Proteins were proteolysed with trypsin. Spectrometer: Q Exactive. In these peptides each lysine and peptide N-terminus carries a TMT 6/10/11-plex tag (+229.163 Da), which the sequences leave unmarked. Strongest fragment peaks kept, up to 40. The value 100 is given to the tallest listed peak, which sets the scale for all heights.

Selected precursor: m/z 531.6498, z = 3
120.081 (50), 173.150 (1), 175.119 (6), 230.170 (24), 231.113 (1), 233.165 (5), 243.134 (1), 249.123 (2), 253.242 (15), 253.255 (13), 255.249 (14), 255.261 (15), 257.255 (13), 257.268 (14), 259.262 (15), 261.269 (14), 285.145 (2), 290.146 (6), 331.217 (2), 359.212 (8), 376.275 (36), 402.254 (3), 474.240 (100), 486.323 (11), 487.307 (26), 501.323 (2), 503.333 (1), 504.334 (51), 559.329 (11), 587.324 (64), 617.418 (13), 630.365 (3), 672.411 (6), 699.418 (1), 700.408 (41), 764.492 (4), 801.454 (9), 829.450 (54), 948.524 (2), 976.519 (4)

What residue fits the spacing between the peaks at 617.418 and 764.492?
Peak-to-peak difference 147.074; matches phenylalanine (F), residue mass 147.068.

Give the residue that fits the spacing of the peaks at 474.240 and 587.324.
Observed 113.084, residue mass 113.084, matched to leucine or isoleucine (L/I).

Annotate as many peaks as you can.
474.240 [b2+], 587.324 [b3+], 829.450 [b5+], 504.334 [y2+], 120.081 [Imm-F], 700.408 [b4+], 376.275 [y1+], 487.307 [y2-NH3+], 230.170 [intact tag], 617.418 [y3+], 486.323 [y2-H2O+], 559.329 [a3+], 801.454 [a5+], 359.212 [b1+], 672.411 [a4+], 976.519 [b6+], 764.492 [y4+], 948.524 [a6+], 331.217 [a1+], 243.134 [internal IE]

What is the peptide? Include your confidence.
EDIIEFIQK (firm)

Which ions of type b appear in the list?
b1, b2, b3, b4, b5 and b6.

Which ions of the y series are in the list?
y1, y2, y3 and y4.